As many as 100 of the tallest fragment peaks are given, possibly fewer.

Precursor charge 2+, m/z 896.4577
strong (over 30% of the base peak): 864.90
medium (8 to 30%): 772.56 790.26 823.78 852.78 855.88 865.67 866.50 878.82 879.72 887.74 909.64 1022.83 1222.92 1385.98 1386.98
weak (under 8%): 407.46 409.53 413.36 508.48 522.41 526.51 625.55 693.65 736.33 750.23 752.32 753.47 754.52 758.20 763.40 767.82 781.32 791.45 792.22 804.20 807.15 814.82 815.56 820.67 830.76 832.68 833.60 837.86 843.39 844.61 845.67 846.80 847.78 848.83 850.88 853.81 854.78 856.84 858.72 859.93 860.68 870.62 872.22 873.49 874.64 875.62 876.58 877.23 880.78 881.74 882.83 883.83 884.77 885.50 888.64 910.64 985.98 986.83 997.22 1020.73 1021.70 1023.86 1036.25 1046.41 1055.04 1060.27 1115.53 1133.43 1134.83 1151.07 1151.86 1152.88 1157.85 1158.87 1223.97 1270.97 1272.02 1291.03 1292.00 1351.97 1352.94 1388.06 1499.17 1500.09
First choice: VNNIEAEIHHLDLM[+15.9949]K
P(correct): 99%
Precursor mass error: +1.3 ppm
Intensity explained: 26%
Bonds covered: 11 of 14
Precursor neutral mass: 1790.901 Da
Order taken from the database: V1-N2, N3-I4, L13-M14
Annotation:
407.46: y3
772.56: y6
790.26: y13++
823.78: b14++
883.83: b8
887.74: precursor-H2O++
909.64: y7
910.64: y7 M+1
1020.73: b9
1021.70: b9 M+1
1022.83: y8
1023.86: y8 M+1
1134.83: y9-NH3
1151.86: y9
1152.88: y9 M+1
1157.85: b10
1222.92: y10
1223.97: y10 M+1
1270.97: b11
1272.02: b11 M+1
1351.97: y11
1352.94: y11 M+1
1385.98: b12
1386.98: b12 M+1

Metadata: Species: Selaginella moellendorffii. Experimental condition: run type: fraction series; material: green tissue; extract: native protein extract, size exclusion chromatography; fraction: SEC fraction 26. The protease here was trypsin. Run on Orbitrap Fusion Lumos. MS2 resolution: low (0.5 m/z tolerance).